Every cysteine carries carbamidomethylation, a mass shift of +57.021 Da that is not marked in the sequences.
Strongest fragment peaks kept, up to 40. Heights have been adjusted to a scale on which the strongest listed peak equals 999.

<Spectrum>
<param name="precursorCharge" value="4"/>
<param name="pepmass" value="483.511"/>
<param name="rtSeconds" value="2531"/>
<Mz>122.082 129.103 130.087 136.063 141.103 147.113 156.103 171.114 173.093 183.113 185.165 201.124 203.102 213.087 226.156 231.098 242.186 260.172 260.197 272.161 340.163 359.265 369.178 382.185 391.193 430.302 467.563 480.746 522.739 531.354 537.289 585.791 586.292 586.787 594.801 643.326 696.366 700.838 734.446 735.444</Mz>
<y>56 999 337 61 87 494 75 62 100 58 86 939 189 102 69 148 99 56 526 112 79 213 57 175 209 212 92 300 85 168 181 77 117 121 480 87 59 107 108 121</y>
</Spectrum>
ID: none found
Measured neutral mass: 1930.015 Da

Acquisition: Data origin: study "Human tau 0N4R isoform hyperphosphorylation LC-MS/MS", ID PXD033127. Origin (species): Homo sapiens. Conditions of this sample: material: recombinant tau 0N4R protein; genotype: wild type tau; treatment: PKA then GSK-3beta phosphorylation. Peptides were generated by digestion with trypsin. Recorded on Q Exactive.